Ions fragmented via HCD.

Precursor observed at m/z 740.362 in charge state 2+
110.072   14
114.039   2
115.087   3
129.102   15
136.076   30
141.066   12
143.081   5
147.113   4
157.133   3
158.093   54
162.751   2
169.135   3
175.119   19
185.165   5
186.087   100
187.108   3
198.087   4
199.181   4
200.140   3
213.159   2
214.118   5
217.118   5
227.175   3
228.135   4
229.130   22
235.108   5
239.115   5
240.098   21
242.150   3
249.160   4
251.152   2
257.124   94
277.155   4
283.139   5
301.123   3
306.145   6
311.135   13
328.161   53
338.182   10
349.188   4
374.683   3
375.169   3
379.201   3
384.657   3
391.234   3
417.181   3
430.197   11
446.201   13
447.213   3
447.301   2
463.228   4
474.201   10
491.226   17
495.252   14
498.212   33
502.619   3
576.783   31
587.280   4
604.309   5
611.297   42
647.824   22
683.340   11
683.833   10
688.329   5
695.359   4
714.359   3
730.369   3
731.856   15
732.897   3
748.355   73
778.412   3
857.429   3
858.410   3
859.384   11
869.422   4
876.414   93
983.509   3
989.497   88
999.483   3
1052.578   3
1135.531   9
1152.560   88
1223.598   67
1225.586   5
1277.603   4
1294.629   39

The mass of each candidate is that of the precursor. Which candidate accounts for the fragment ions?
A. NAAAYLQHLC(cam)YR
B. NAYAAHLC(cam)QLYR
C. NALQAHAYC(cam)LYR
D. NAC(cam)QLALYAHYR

A

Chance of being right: 0.99
Explained peaks: y1 at 175.119; y2 at 338.182; y3 at 498.212; y4 at 611.297; y5 at 748.355; y6 at 876.414; y7 at 989.497; y7^2 at 495.252; y8 at 1152.560; y8^2 at 576.783; y9 at 1223.598; y10 at 1294.629; y10^2 at 647.824; y11^2 at 683.340; b2 at 186.087; b3 at 257.124; b4 at 328.161; b5 at 491.226; b6 at 604.309; b8 at 869.422; y6-NH3 at 859.384; y6-NH3^2 at 430.197; y8-NH3 at 1135.531; y10-NH3 at 1277.603; b3-H2O at 239.115; b3-NH3 at 240.098; b4-NH3 at 311.135; b5-NH3 at 474.201; b6-NH3 at 587.280; b7-H2O at 714.359; a2 at 158.093; a3 at 229.130; a5 at 463.228; int AA-CO at 115.087; int AA at 143.081; int AAA at 214.118; int AY at 235.108; int LQ at 242.150; int YL-CO at 249.160; int HL at 251.152; int YL at 277.155; int AAY at 306.145; Imm-H at 110.072; Imm-Y at 136.076